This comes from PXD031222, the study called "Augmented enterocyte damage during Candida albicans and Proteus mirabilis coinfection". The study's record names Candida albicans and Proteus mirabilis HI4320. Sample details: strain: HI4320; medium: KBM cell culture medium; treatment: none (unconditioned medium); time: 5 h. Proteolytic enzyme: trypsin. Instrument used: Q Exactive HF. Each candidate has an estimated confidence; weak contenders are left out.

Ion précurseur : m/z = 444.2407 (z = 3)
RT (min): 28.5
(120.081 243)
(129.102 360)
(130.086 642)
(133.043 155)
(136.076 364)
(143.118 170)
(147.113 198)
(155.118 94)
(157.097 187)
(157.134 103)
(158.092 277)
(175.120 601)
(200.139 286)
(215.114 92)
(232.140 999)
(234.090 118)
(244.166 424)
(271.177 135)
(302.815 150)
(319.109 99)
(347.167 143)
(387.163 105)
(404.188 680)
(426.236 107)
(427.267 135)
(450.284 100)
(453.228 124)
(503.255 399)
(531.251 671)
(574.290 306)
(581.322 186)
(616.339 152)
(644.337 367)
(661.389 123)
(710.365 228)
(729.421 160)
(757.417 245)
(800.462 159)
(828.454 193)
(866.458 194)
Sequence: STRGEILAVGN(+0.98)GR - almost certain
Mods: deamidation on N11; Theoretical neutral mass: 1329.7001 Da; Precursor error: +0.1 ppm; Source protein: Co-chaperonin GroES (groES, B4EXE3); Location: 35-47; Species: Proteus mirabilis; Observed mass: 1329.700 Da; Order not shown by the fragments: S1-E5
Assignments:
(120.081 243) (?)
(129.102 360) (internal-VG-CO)
(130.086 642) (?)
(133.043 155) (?)
(136.076 364) (?)
(143.118 170) (?)
(147.113 198) (?)
(155.118 94) (?)
(157.097 187) (internal-VG)
(157.134 103) (?)
(158.092 277) (y(1)-NH3)
(175.120 601) (y(1))
(200.139 286) (?)
(215.114 92) (y(2)-NH3)
(232.140 999) (y(2))
(234.090 118) (?)
(244.166 424) (?)
(271.177 135) (?)
(302.815 150) (?)
(319.109 99) (?)
(347.167 143) (y(3))
(387.163 105) (y(4)-NH3)
(404.188 680) (y(4))
(426.236 107) (?)
(427.267 135) (?)
(450.284 100) (?)
(453.228 124) (?)
(503.255 399) (y(5))
(531.251 671) (b(5))
(574.290 306) (y(6))
(581.322 186) (?)
(616.339 152) (a(6))
(644.337 367) (b(6))
(661.389 123) (?)
(710.365 228) (?)
(729.421 160) (a(7))
(757.417 245) (b(7))
(800.462 159) (y(8))
(828.454 193) (b(8))
(866.458 194) (?)